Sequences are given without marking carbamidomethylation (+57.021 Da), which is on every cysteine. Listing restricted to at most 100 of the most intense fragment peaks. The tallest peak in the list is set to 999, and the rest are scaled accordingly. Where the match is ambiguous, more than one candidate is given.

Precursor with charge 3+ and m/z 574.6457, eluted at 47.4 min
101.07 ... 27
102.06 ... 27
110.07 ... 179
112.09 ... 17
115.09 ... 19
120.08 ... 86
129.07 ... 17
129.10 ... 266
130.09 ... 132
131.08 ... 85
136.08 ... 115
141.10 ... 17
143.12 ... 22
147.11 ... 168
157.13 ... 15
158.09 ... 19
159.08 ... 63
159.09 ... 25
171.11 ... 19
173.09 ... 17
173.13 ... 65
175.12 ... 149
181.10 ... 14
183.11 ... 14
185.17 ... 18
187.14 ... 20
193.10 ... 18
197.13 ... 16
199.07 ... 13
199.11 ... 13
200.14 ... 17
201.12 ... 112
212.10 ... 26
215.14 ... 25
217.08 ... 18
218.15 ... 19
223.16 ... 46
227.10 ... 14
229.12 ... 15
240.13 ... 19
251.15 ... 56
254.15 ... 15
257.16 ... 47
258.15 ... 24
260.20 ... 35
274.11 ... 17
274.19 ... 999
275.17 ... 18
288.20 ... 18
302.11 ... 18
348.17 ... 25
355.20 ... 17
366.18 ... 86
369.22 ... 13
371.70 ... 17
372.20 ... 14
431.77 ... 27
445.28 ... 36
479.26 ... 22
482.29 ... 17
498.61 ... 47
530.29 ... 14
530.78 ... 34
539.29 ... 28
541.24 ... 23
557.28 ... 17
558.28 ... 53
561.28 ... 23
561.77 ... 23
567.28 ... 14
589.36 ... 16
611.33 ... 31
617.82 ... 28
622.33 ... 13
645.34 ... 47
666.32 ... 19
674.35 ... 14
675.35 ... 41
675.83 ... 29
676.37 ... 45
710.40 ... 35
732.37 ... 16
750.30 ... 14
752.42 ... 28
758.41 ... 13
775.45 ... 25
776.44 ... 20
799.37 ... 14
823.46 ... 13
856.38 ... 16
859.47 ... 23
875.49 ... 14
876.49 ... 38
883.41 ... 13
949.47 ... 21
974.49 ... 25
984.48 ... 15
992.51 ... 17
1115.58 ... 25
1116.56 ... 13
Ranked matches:
  DIHIKPEHYSELIK, probability 0.99
Mods: none
Molecular formula: C79H124N20O23
Calculated mass: 1720.9148 Da
Precursor error: +0.3 ppm
Matched intensity: 33%
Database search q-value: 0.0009
Taxon: Homo sapiens
Precursor neutral mass: 1720.915 Da
Identified fragments:
immonium E: 102.06
immonium H: 110.07
y1-H2O: 129.10
y1-NH3: 130.09
immonium Y: 136.08
y1: 147.11
y3(2+): 187.14
a2: 201.12
b2: 229.12
b4(2+): 240.13
y2: 260.20
b3-H2O: 348.17
internal KPE: 355.20
b3: 366.18
b4: 479.26
y12(3+): 498.61
b9-H2O(2+): 558.28
b9(2+): 567.28
y5: 589.36
y10(2+): 622.33
b11-H2O(2+): 666.32
y6: 752.42
y9: 1115.58
b9-NH3: 1116.56

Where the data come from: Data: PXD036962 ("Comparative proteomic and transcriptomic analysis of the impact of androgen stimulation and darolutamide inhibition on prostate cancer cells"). Taxonomy: Homo sapiens. For digestion, trypsin was used. How were the spectra acquired? On Q Exactive Plus, using HCD.